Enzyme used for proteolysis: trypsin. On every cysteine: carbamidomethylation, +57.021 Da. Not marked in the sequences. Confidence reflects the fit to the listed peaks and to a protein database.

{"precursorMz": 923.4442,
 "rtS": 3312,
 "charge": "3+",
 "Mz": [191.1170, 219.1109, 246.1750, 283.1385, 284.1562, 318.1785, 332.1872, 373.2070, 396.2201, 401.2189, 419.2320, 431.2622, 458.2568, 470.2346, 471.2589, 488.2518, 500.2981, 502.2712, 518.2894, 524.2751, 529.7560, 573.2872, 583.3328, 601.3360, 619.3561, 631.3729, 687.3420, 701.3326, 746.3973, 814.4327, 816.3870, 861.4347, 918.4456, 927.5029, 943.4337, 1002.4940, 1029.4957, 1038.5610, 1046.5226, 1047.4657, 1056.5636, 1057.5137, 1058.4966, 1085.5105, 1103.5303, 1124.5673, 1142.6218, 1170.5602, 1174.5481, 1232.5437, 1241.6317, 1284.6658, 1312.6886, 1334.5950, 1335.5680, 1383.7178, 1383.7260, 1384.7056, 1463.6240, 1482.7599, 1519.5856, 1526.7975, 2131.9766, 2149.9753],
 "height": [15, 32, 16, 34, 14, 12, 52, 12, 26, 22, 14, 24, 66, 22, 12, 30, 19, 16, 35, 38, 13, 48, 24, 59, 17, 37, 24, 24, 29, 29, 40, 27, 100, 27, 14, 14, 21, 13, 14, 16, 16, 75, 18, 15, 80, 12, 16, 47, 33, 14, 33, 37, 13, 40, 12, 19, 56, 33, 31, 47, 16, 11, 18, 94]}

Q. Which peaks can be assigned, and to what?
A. [(332.1872, "y3 +GQK"), (431.2622, "y4 +V"), (518.2894, "y5 +S"), (631.3729, "y6 +L"), (746.3973, "y7 +D"), (861.4347, "y8 +D"), (918.4456, "y9 +G"), (1046.5226, "y10 +Q"), (1103.5303, "y11 +G"), (1174.5481, "y12 +A"), (1334.5950, "y13 +C"), (1463.6240, "y14 +E"), (2149.9753, "y20"), (219.1109, "b2 +AF"), (318.1785, "b3 +V"), (419.2320, "b4 +T"), (619.3561, "b6 +SL"), (1142.6218, "b11"), (1029.4957, "y10-17"), (1085.5105, "y11-18"), (2131.9766, "y20-18"), (401.2189, "b4-18"), (488.2518, "b5-18"), (601.3360, "b6-18"), (191.1170, "a2"), (283.1385, "PGQ internal"), (396.2201, "LPGQ internal"), (687.3420, "PGQLQY internal")]

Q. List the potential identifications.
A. AFVTSLPGQLQYECAGQGDDLSVGQK
Estimated confidence: 99%
Competing matches: none in contention

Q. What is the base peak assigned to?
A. It is y9 at m/z 918.4456: the last 9 residues (GDDLSVGQK), charge 1+.

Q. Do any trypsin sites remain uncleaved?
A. Zero.